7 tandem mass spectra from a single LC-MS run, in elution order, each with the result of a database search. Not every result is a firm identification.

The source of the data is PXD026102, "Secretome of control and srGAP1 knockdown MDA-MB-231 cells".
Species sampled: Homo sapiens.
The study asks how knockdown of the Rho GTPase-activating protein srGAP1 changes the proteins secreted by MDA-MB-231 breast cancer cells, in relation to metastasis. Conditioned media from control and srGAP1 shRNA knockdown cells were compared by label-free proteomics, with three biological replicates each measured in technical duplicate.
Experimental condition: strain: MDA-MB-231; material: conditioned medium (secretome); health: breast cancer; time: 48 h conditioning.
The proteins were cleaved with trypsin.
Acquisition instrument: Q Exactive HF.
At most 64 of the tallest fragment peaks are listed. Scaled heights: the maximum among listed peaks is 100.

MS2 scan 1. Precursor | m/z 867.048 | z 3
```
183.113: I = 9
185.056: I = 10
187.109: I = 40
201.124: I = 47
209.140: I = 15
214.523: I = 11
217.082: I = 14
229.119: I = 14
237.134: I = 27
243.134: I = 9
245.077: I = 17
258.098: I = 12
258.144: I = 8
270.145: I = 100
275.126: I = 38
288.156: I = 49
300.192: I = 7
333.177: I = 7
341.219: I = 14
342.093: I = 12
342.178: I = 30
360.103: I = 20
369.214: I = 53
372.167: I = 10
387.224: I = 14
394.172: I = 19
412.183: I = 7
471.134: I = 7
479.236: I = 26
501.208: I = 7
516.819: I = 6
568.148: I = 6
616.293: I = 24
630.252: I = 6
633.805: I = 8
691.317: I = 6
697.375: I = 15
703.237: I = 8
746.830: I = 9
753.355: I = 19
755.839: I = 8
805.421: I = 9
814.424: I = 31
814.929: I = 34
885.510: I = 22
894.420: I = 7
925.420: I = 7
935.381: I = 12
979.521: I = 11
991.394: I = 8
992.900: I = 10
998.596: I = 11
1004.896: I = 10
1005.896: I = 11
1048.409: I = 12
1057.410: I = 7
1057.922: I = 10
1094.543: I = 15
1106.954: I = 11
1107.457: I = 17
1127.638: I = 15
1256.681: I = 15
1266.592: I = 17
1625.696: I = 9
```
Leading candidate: SVTVVEDDEDEDGDDLLHHHHVS
Assignment confidence: high
Alternative assignments: n/a
Formula: C107H159N31O45
Calculated mass: 2598.1106 Da
Organism: Homo sapiens
Specificity: one end was not made by the enzyme
Order not shown by the fragments: S1-V2, D8-E9, G13-D14, H21-S23
Interpreted peaks: y3 +HVS = 342.178, y4 +H = 479.236, y5 +H = 616.293, y6 +H = 753.355, y8 +LL = 979.521, y9 +D = 1094.543, y11 +GD = 1266.592, y11++ = 633.805, y12++ +D = 691.317, y13++ +E = 755.839, y14 +D = 1625.696, y16++ +DE = 935.381, y17++ +D = 992.900, y18++ +E = 1057.410, y19++ +V = 1106.954, b2 +SV = 187.109, b3 +T = 288.156, b4 +V = 387.224, y13-H2O++ = 746.830, y18-H2O++ = 1048.409, b3-H2O = 270.145, b4-H2O = 369.214, internal VT-H2O = 183.113, internal VT = 201.124, internal HV-CO = 209.140, internal ED-CO = 217.082, internal VE = 229.119, internal HV = 237.134, internal ED = 245.077, internal HH = 275.126, internal VTV = 300.192, internal EDD-H2O = 342.093, internal EDD = 360.103, internal HHH = 412.183, y19++ isotope = 1107.457

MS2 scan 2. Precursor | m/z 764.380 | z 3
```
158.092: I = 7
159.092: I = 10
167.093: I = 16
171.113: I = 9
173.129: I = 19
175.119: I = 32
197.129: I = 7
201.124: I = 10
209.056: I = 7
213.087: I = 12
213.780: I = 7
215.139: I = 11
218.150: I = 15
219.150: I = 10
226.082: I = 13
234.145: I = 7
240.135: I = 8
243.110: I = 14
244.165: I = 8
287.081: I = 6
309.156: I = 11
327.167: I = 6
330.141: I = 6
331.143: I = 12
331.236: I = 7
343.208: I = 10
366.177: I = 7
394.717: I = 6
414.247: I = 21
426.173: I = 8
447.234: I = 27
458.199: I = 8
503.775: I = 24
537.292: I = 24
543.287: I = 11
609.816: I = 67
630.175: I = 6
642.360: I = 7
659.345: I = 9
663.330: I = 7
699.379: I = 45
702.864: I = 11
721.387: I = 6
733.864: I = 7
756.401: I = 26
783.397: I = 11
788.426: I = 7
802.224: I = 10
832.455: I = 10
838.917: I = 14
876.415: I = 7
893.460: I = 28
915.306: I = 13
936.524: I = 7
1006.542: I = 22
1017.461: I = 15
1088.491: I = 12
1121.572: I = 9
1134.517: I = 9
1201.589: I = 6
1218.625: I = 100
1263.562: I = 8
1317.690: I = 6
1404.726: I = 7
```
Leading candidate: LGC(+57.02)SLNQNSVPDIH(+57.02)GVEAPAR
Assignment confidence: medium
Alternative assignments: n/a
Interpreted peaks: y1 +R = 175.119, y3 +PA = 343.208, y4 +A = 414.247, y5 +E = 543.287, y6 +V = 642.360, y7 +G = 699.379, y8 +H(+57.02) = 893.460, y8++ = 447.234, y9 +I = 1006.542, y9++ = 503.775, y10 +D = 1121.572, y11 +P = 1218.625, y11++ = 609.816, y12 +V = 1317.690, y12++ = 659.345, y13 +S = 1404.726, y13++ = 702.864, b2 +LG = 171.113, b3 +C(+57.02) = 331.143, y1-NH3 = 158.092, y11-NH3 = 1201.589, internal SL-CO = 173.129, internal VP = 197.129, internal SL = 201.124, internal PD = 213.087, internal APA = 240.135, internal NQ = 243.110, internal QNS = 330.141

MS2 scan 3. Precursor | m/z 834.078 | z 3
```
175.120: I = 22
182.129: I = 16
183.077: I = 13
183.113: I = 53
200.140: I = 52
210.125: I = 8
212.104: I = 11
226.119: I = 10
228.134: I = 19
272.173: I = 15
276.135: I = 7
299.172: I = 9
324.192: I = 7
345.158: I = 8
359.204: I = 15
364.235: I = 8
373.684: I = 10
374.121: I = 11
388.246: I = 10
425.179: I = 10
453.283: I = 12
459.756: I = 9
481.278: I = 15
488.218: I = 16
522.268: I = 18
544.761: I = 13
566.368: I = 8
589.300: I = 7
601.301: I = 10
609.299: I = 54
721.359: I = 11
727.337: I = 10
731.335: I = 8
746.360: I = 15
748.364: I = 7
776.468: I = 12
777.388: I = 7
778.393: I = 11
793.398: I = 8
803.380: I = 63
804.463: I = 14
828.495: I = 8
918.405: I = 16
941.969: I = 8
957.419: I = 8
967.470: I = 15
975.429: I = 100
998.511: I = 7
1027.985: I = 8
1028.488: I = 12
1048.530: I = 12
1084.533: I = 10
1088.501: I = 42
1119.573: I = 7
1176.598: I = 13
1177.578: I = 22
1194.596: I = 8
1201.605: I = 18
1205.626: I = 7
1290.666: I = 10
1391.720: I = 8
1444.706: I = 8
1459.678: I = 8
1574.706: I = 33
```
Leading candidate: QVLGQM(+57.02)VIDEELLGDGHSYSPR
Assignment confidence: low
Alternative assignments: n/a
Interpreted peaks: y1 +R = 175.120, y2 +P = 272.173, y3 +S = 359.204, y4 +Y = 522.268, y5 +S = 609.299, y6 +H = 746.360, y6++ = 373.684, y7 +G = 803.380, y8 +D = 918.405, y9 +G = 975.429, y9++ = 488.218, y10 +L = 1088.501, y10++ = 544.761, y11 +L = 1201.605, y11++ = 601.301, y13 +EE = 1459.678, y14 +D = 1574.706, b2 +QV = 228.134, y9-H2O = 957.419, y21-H2O++ = 1177.578, b2-H2O = 210.125, b3-NH3 = 324.192, a2 = 200.140, internal LGQ = 299.172, internal DEE = 374.121

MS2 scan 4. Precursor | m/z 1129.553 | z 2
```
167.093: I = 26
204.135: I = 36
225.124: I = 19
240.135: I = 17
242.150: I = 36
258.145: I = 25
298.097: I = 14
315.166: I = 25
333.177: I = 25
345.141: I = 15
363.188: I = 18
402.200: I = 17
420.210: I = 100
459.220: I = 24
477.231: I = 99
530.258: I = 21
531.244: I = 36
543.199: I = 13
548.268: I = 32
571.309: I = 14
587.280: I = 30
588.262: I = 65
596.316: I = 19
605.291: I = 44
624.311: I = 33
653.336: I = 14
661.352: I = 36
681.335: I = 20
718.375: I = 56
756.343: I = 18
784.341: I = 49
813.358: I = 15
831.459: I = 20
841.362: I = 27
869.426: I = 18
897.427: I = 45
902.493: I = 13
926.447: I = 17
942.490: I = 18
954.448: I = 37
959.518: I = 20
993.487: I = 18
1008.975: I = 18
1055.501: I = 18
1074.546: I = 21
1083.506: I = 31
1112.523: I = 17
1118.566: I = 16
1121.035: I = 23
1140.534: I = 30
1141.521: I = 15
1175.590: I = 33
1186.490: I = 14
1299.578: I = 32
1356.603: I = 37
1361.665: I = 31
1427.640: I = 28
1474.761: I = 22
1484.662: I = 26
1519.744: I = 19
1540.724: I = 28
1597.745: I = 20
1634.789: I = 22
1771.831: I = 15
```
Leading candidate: LQSGTHC(+57.02)LWTDQLLQGSEK(+57.02)
Assignment confidence: low
Alternative assignments: LQSGTHC(+57.02)LWTDQLLQGSE(+57.02)K [very low]
Interpreted peaks, assuming the first: y1 +K(+57.02) = 204.135, y2 +E = 333.177, y3 +S = 420.210, y4 +G = 477.231, y5 +Q = 605.291, y6 +L = 718.375, y7 +L = 831.459, y8 +Q = 959.518, y9 +D = 1074.546, y10 +T = 1175.590, y11 +W = 1361.665, y11++ = 681.335, y12 +L = 1474.761, y13 +C(+57.02) = 1634.789, y14 +H = 1771.831, y17++ +SGT = 1008.975, b2 +LQ = 242.150, b6 = 624.311, b7 +C(+57.02) = 784.341, b8 +L = 897.427, b9 +W = 1083.506, b11 +TD = 1299.578, b12 +Q = 1427.640, b13 +L = 1540.724, y2-H2O = 315.166, y3-H2O = 402.200, y4-H2O = 459.220, y5-H2O = 587.280, y5-NH3 = 588.262, y8-NH3 = 942.490, b2-NH3 = 225.124, a6 = 596.316, a7 = 756.343, a8 = 869.426, precursor-NH3++ = 1121.035, internal HC(+57.02) = 298.097, internal TDQ = 345.141

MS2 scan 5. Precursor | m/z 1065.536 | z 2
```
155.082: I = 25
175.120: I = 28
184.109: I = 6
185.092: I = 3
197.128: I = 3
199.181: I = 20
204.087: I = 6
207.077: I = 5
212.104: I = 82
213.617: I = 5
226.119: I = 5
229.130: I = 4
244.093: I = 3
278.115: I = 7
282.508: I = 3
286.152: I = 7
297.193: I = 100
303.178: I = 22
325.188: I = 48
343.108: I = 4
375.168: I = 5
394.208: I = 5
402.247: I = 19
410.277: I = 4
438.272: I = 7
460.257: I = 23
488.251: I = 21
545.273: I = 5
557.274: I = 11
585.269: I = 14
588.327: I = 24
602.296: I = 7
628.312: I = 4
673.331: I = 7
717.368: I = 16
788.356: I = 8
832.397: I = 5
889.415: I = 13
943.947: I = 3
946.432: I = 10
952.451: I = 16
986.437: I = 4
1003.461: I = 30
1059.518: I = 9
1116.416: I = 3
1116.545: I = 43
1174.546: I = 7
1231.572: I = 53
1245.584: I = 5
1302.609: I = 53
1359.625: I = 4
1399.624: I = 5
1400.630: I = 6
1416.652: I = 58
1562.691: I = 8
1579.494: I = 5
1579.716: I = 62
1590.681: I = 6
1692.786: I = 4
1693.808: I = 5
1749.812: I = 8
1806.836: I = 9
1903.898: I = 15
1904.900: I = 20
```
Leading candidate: IIPGGIYNADLND(+57.02)EWVQR
Assignment confidence: medium
Alternative assignments: n/a
Interpreted peaks: y1 +R = 175.120, y2 +Q = 303.178, y3 +V = 402.247, y4 +W = 588.327, y5 +E = 717.368, y6 +D(+57.02) = 889.415, y7 +N = 1003.461, y8 +L = 1116.545, y9 +D = 1231.572, y10 +A = 1302.609, y11 +N = 1416.652, y12 +Y = 1579.716, y13 +I = 1692.786, y14 +G = 1749.812, y15 +G = 1806.836, y16 +P = 1903.898, y16++ = 952.451, b5 = 438.272, y2-NH3 = 286.152, y7-NH3 = 986.437, y11-NH3 = 1399.624, y12-NH3 = 1562.691, y16-NH3++ = 943.947, a2 = 199.181, a5 = 410.277, internal PG = 155.082, internal PGG = 212.104, internal YN = 278.115, internal IPGG = 325.188, internal PGGIY = 488.251, internal PGGIYN = 602.296, y11-NH3 isotope = 1400.630, y16 isotope = 1904.900

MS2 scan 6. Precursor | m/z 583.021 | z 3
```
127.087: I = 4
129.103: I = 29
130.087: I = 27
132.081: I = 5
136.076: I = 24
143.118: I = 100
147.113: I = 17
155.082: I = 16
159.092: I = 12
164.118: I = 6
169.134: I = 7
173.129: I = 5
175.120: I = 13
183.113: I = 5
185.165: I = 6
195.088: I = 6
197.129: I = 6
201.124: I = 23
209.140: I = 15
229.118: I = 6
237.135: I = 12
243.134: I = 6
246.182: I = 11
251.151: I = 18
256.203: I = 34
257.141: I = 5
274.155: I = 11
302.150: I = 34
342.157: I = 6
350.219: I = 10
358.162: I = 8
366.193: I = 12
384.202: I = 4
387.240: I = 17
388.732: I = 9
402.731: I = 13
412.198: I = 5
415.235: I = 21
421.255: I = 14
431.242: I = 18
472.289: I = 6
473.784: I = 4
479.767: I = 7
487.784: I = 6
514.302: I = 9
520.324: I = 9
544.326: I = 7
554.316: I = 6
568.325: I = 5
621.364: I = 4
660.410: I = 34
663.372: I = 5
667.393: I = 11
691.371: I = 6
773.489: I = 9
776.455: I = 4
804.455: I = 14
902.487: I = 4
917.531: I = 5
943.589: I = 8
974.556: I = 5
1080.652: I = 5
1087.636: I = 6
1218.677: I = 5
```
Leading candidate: ILH(+57.02)VFHGLLPGFLVK
Assignment confidence: low
Alternative assignments: (+57.02)-ILHVFHGLLPGFLVK [very low]
Interpreted peaks, assuming the first: y1 +K = 147.113, y2 +V = 246.182, y6 = 660.410, y7 +L = 773.489, y9 +GL = 943.589, y10 +H = 1080.652, b3 +ILH(+57.02) = 421.255, b4 +V = 520.324, b5 +F = 667.393, b6 +H = 804.455, b6++ = 402.731, b7++ +G = 431.242, b8 +L = 974.556, b8++ = 487.784, b9 +L = 1087.636, b9++ = 544.326, b11++ +PG = 621.364, y1-H2O = 129.103, y1-NH3 = 130.087, a6 = 776.455, internal PGF = 302.150, internal FHG = 342.157, internal VFH = 384.202, internal LPGF = 415.235, internal PGFLV = 514.302

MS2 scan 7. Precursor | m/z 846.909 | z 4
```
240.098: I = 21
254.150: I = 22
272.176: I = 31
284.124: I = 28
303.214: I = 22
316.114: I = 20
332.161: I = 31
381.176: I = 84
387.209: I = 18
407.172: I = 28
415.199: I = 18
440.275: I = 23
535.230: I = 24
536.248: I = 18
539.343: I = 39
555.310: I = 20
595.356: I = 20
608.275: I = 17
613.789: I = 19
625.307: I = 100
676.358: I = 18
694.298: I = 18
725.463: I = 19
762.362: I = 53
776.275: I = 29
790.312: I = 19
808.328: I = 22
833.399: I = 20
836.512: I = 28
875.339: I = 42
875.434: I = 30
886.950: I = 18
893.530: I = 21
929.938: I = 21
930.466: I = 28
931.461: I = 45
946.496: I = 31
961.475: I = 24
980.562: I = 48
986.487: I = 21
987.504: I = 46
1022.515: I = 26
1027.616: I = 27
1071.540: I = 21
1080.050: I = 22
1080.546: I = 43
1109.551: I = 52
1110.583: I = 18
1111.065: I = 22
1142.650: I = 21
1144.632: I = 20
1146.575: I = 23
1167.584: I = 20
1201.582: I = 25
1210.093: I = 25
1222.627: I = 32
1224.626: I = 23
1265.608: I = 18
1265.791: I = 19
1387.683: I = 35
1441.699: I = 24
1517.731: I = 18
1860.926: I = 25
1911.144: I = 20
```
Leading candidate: (+57.02)-WYQADSPPADLLLTEEEFLSFLHPEHSR
Assignment confidence: low
Alternative assignments: n/a
Interpreted peaks: y5 = 625.307, y6 +H = 762.362, y8 +FL = 1022.515, y9 +S = 1109.551, y10 +L = 1222.627, b2 +(+57.02)-WY = 407.172, b3 +Q = 535.230, b6 +ADS = 808.328, y5-NH3 = 608.275, y11-H2O++ = 676.358, b6-H2O = 790.312, internal PAD = 284.124, internal PPAD = 381.176